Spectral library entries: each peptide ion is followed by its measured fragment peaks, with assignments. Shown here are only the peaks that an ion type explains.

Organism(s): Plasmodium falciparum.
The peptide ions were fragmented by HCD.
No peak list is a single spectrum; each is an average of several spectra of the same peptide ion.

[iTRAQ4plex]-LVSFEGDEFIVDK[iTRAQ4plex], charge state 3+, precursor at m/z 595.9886
BEGIN PEAKS
102.055[13] Imm-E
145.109[13] whole tag
173.057[5] internal-GD
185.166[6] internal-IV-CO
213.161[2] internal-IV
230.199[3] a_1
233.166[10] internal-FI-CO
235.109[2] internal-SF
245.079[7] internal-DE
249.125[3] internal-FE-CO
258.195[10] b_1
261.161[3] internal-FI
277.120[4] internal-FE
284.090[4] internal-EGD-H2O
291.217[100] y_1
302.100[5] internal-EGD
329.269[1] a_2
357.264[16] b_2
388.234[2] y_2-H2O
389.218[2] y_2-NH3
406.245[45] y_2
416.302[2] a_3
426.286[12] b_3-H2O
444.297[14] b_3
505.314[63] y_3
563.372[4] a_4
573.356[12] b_4-H2O
591.367[8] b_4
618.399[18] y_4
692.418[1] a_5
720.411[13] b_5
765.469[4] y_5
777.435[6] b_6
892.460[21] b_7
993.509[3] a_8
1021.503[21] b_8
END PEAKS
Estimated confidence: 0.99

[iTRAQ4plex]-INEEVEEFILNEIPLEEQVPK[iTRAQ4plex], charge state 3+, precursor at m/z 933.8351
BEGIN PEAKS
145.108[7] whole tag
183.149[14] internal-IP-CO
197.129[5] internal-VP
199.181[3] internal-IL-CO
201.123[10] internal-EV-CO
211.108[3] internal-EV-H2O
211.144[16] internal-IP
215.139[7] internal-EI-CO
226.082[6] internal-NE-H2O
227.176[4] internal-IL
228.134[10] internal-LN
229.118[10] internal-EV
240.098[3] internal-EQ-H2O
241.082[6] internal-EE-H2O
243.134[6] internal-EI
244.093[11] internal-NE
249.123[2] internal-EF-CO
258.108[3] internal-EQ
258.194[4] b_1
259.092[6] internal-EE
277.118[3] internal-EF
291.215[28] y_1
339.167[3] internal-LNE-H2O
340.187[8] internal-EIP
357.177[9] internal-LNE
387.151[2] internal-EEQ
388.268[100] y_2
469.230[7] internal-PLEE
470.263[2] internal-ILNE
487.335[11] y_3
542.312[13] y_8^2
597.288[15] internal-PLEEQ
630.322[24] b_4
696.356[15] internal-PLEEQV
729.390[27] b_5
744.438[7] y_5
858.432[19] b_6
873.482[5] y_6
987.475[39] b_7
1083.618[24] y_8
1134.543[19] b_8
END PEAKS
Estimated confidence: 0.99

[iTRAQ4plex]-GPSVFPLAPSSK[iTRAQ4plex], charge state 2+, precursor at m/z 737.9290
BEGIN PEAKS
145.108[22] whole tag
174.135[3] a_1
202.130[9] b_1
282.183[5] internal-PLA
284.161[5] internal-PSV
291.216[15] y_1
358.222[6] a_3
368.206[14] b_3-H2O
378.248[16] y_2
386.217[25] b_3
431.235[4] internal-PSVF
457.291[22] a_4
465.281[6] y_3
467.275[33] b_4-H2O
485.285[48] b_4
544.323[11] y_4-H2O
562.333[100] y_4
604.361[14] a_5
632.354[46] b_5
633.368[39] y_5
729.414[4] b_6
746.455[7] y_6
825.498[3] y_7-H2O
842.496[10] b_7
843.506[79] y_7
913.532[10] b_8
990.577[31] y_8
1089.643[4] y_9
1273.729[4] y_11
END PEAKS
Estimated confidence: 0.99

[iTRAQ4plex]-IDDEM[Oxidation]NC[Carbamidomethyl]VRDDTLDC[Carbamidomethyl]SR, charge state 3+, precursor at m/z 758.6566
BEGIN PEAKS
133.042[5] Imm-C(cam)
145.109[19] whole tag
158.092[7] y_1-NH3
175.119[12] y_1
373.221[18] b_2
404.171[7] y_3-H2O
405.154[6] y_3-NH3
422.181[96] y_3
488.247[74] b_3
537.209[13] y_4
569.251[8] y_9^2
617.289[25] b_4
618.786[6] y_10^2
650.290[10] y_5
737.322[100] precursor-CH4SO^3
751.339[35] y_6
752.986[5] precursor-NH3^3
755.818[5] y_12^2
762.313[5] b_11^2
797.340[8] y_13-CH4SO^2
829.334[5] y_13^2
861.861[19] y_14-CH4SO^2
866.367[6] y_7
893.864[8] y_14^2
926.893[6] b_14^2
976.891[19] y_16-CH4SO^2
981.396[6] y_8
1008.890[6] y_16^2
END PEAKS
Estimated confidence: 0.99

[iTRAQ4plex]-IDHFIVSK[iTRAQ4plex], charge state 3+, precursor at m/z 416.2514
BEGIN PEAKS
110.072[61] Imm-H
145.109[45] whole tag
185.166[15] internal-IV-CO
213.161[4] internal-IV
225.100[7] internal-DH-CO
230.200[5] a_1
233.167[14] internal-FI-CO
253.095[4] internal-DH
255.645[29] b_3^2
258.195[11] b_1
261.162[3] internal-FI
291.217[93] y_1
329.180[7] b_4^2
360.239[6] y_2-H2O
373.223[56] b_2
378.250[100] y_2
459.309[4] y_3-H2O
477.319[48] y_3
482.289[31] a_3
492.273[4] b_3-H2O
510.283[51] b_3
590.405[8] y_4
629.358[6] a_4
657.353[6] b_4
END PEAKS
Estimated confidence: 0.99

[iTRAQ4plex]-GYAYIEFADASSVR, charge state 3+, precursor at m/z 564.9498
BEGIN PEAKS
102.055[36] Imm-E
136.076[51] Imm-Y
145.110[65] whole tag
158.093[7] y_1-NH3
175.120[30] y_1
202.131[8] b_1
274.189[7] y_2
334.142[7] internal-FAD
337.203[7] a_2
361.222[12] y_3
365.197[21] b_2
408.241[13] a_3
436.235[99] b_3
448.255[31] y_4
501.281[6] y_5-H2O
519.292[65] y_5
571.305[38] a_4
572.300[8] a_4 isotope
599.300[100] b_4
634.320[59] y_6
705.358[39] y_7
712.385[29] b_5
841.428[36] b_6
852.428[21] y_8
981.471[7] y_9
END PEAKS
Estimated confidence: 0.99